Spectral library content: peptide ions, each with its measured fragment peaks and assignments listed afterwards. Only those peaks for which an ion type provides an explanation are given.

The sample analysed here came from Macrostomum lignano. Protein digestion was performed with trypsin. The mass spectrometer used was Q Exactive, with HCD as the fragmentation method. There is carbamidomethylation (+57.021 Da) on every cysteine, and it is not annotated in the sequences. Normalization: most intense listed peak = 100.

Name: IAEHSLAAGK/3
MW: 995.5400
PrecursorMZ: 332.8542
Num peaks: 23
101.108 4 K immonium
102.056 5 E immonium
110.072 91 H immonium
129.102 100 y1-H2O
130.086 43 y1-NH3
147.113 63 y1
157.134 12 a2
186.124 18 y2-H2O
204.134 36 y2
272.159 5 int SLA
275.171 20 y3
320.135 11 int AEH-H2O
338.145 15 int AEH
342.196 38 y7²⁺
346.209 26 y4
409.219 6 int HSLA
425.177 7 int AEHS
442.235 6 y9²⁺
459.292 15 y5
520.251 7 b5-H2O
538.261 5 b5
546.325 45 y6
683.383 17 y7
Probability correct: 0.99

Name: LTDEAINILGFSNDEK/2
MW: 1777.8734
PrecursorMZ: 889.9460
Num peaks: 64
102.055 3 E immonium
120.081 19 F immonium
129.103 13 y1-H2O
130.086 4 y1-NH3
147.113 15 y1
157.134 5 int AI-CO
185.128 8 int AI
187.145 22 a2
189.087 4 int TD-CO
197.128 11 b2-H2O
200.139 11 int IN-CO
201.087 19 int EA
202.083 4 int SN
215.139 26 b2
217.082 32 int TD
228.135 22 int IN
245.077 40 int DE
258.145 19 y2-H2O
276.156 26 y2
292.129 4 int GFS
296.160 11 int EAI-H2O
298.103 4 int DEA-H2O
299.171 5 int AIN
312.156 23 b3-H2O
314.171 4 int EAI
316.114 63 int DEA
317.110 4 int SND
328.115 4 int TDE-H2O
330.165 22 b3
341.218 14 int INI
346.124 24 int TDE
391.182 16 y3
398.240 3 int NILG
412.256 5 int AINI
417.162 58 int TDEA
429.199 14 int DEAI
431.214 6 a4
441.198 9 b4-H2O
459.210 20 b4
502.250 17 a5
505.225 20 y4
512.237 19 b5-H2O
530.246 42 b5
574.245 4 y5-H2O
592.258 57 y5
615.333 4 a6
625.320 11 y11²⁺
643.331 6 b6
739.326 23 y6
740.341 15 b7-NH3
757.372 13 b7
779.325 4 y7-NH3
796.349 100 y7
853.426 4 b8-NH3
870.456 6 b8
892.409 5 y8-NH3
909.434 89 y8
1022.510 23 y9
1023.527 5 b10-NH3
1119.526 10 y10-NH3
1136.562 56 y10
1249.646 29 y11
1320.673 10 y12
1564.758 4 y14
Probability correct: 0.99

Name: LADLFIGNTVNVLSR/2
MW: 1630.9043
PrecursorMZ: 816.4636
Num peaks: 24
120.081 55 F immonium
157.134 16 a2
158.092 4 y1-NH3
175.119 30 y1
185.129 16 b2
262.151 23 y2
300.155 100 b3
374.244 5 int LFI
375.235 27 y3
376.187 14 int DLF
385.245 20 a4
413.239 16 b4
447.223 16 int ADLF
489.272 4 int DLFI
532.311 6 a5
560.308 15 b5
588.348 5 y5
788.462 6 y7
902.506 15 y8
941.515 5 y9-H2O
959.529 99 y9
1055.587 6 y10-NH3
1072.611 54 y10
1219.681 33 y11
Probability correct: 0.99

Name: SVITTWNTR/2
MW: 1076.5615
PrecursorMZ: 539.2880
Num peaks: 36
158.092 2 y1-NH3
159.091 4 W immonium
159.113 100 a2
175.108 1 int TT-CO
175.119 8 y1
185.092 2 int TT-H2O
187.108 48 b2
187.144 10 int IT-CO
197.128 4 int IT-H2O
203.102 2 int TT
215.139 10 int IT
216.097 1 int NT
259.140 2 y2-NH3
260.139 1 int TW-CO
276.166 7 y2
282.180 1 b3-H2O
288.134 2 int TW
300.191 5 b3
301.129 1 int WN
330.165 1 y5-H2O²⁺
373.183 5 y3-NH3
383.227 1 b4-H2O
390.209 7 y3
401.239 2 b4
402.177 1 int TWN
559.261 2 y4-NH3
576.288 17 y4
659.324 1 y5-H2O
660.308 1 y5-NH3
677.335 33 y5
760.371 3 y6-H2O
761.358 2 y6-NH3
778.383 60 y6
873.458 2 y7-H2O
874.446 2 y7-NH3
891.467 39 y7
Probability correct: 0.99

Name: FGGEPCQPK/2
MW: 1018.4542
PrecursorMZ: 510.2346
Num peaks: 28
101.072 4 Q immonium
102.055 5 E immonium
115.051 3 int GG
120.081 100 F immonium
129.103 11 y1-H2O
130.087 2 y1-NH3
147.113 6 y1
159.077 4 int GE-CO
177.102 11 a2
187.071 6 int GE
205.098 17 b2
226.155 3 y2-H2O
244.093 5 int GGE
244.166 9 y2
258.091 7 int PC
262.119 14 b3
289.096 2 int CQ
315.158 2 y5²⁺
354.214 4 y3-H2O
355.197 4 y3-NH3
363.166 1 a4
372.225 1 y3
386.149 20 int PCQ
391.161 3 b4
629.308 32 y5
740.337 1 y6-H2O
815.372 7 y7
872.393 13 y8
Probability correct: 0.99

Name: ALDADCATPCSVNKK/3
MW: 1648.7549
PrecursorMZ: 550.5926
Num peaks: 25
129.102 48 y1-H2O
130.086 10 y1-NH3
133.043 18 C(cam) immonium
147.113 15 y1
157.133 100 a2
185.128 27 b2
275.207 3 y2
300.155 10 b3
302.098 10 int DAD
333.123 7 int CAT
345.122 6 int PCS
347.102 9 int ADC
389.250 8 y3
416.721 9 y7²⁺
444.190 5 int PCSV
462.129 4 int DADC
558.233 4 int PCSVN
575.351 5 y5
582.779 4 y10²⁺
686.329 7 int PCSVNK
733.326 5 y13²⁺
735.382 4 y6
832.434 45 y7
933.481 14 y8
1004.519 8 y9
Probability correct: 0.99